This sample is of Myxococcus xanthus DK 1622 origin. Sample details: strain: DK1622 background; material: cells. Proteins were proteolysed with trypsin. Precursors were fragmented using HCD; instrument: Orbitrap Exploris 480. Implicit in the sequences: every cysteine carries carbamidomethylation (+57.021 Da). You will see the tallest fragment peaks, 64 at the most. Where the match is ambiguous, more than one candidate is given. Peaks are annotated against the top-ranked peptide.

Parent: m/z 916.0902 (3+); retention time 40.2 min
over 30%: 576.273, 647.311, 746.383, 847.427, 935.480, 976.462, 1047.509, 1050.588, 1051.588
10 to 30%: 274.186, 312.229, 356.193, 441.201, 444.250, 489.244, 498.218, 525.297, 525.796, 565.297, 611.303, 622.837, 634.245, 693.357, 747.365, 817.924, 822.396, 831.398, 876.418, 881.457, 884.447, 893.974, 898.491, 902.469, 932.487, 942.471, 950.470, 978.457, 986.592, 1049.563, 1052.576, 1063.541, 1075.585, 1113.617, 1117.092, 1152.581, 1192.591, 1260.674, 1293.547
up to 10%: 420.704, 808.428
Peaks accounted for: y4 at 489.244, y5 +S at 576.273, y6 +A at 647.311, y7 +V at 746.383, y8 +T at 847.427, y9 +E at 976.462, y10 +A at 1047.509, b6 at 565.297, b7 +Q at 693.357, b8 +E at 822.396, b9 +I at 935.480, b11 +GA at 1063.541, b12 +E at 1192.591
Proposed sequence: AGPPELQEIGAEFNDMAETVASQDAR 99%
Mass error: -2.3 ppm; Cleavages seen: 13 of 25; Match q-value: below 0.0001; Organism: Myxococcus xanthus; Measured neutral mass: 2745.249 Da; Order not shown by the fragments: A1-L6, G10-A11, F13-M16, Q23-R26